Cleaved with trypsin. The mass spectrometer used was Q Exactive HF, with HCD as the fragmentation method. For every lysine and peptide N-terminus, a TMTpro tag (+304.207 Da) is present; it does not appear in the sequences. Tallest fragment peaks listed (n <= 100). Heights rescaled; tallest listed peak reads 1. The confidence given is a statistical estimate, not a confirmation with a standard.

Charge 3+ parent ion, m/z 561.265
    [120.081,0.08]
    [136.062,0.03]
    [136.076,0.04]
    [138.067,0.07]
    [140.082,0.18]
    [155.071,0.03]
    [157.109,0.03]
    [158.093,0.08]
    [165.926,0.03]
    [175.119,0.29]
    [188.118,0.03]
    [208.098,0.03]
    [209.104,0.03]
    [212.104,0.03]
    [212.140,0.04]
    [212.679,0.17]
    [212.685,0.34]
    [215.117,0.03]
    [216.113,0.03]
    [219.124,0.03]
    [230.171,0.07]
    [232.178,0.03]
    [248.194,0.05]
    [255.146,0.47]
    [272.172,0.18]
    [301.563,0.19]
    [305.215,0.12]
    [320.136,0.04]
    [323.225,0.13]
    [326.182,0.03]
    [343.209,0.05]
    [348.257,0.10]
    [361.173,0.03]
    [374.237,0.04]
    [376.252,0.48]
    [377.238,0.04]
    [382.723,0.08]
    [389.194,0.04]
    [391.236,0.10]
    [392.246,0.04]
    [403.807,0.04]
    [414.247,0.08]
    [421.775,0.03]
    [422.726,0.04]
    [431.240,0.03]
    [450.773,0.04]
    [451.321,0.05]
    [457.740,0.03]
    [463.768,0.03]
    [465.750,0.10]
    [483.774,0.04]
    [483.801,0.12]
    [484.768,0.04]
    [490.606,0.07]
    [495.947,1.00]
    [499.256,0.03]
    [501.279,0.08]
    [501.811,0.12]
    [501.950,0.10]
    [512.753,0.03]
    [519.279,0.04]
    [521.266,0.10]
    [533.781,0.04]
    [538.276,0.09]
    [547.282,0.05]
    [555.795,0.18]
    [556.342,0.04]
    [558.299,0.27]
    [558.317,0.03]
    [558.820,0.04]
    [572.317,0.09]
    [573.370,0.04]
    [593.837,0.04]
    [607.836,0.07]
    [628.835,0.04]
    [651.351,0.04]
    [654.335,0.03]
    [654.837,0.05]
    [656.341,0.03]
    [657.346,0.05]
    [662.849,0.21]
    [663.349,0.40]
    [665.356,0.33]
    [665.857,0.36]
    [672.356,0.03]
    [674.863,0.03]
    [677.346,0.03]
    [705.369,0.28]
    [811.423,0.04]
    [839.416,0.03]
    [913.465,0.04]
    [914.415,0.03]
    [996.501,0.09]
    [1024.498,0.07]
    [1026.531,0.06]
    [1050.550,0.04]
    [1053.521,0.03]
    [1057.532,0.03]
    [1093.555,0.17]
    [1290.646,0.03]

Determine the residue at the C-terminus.
Arginine, R.

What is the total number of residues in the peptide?
Residue count: 12.

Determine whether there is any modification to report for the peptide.
Yes, modified as follows: phosphorylation on T3 and phosphorylation on S4.

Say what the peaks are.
[(175.12, "y1"), (272.17, "y2"), (343.21, "y3"), (414.25, "y4"), (501.28, "y5"), (558.30, "y6"), (705.37, "y7"), (431.24, "y8++"), (376.25, "b1"), (157.11, "y1-H2O"), (158.09, "y1-NH3"), (255.15, "y2-NH3"), (326.18, "y3-NH3"), (422.73, "y8-NH3++"), (465.75, "y9-H3PO4++"), (556.34, "b3-H3PO4"), (348.26, "a1"), (120.08, "Imm-F"), (305.22, "tag ion")]

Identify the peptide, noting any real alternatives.
APT[Phospho]S[Phospho]RFGSAAPR, probability 99%

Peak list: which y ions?
y1, y2, y3, y4, y5, y6, y7 and y8.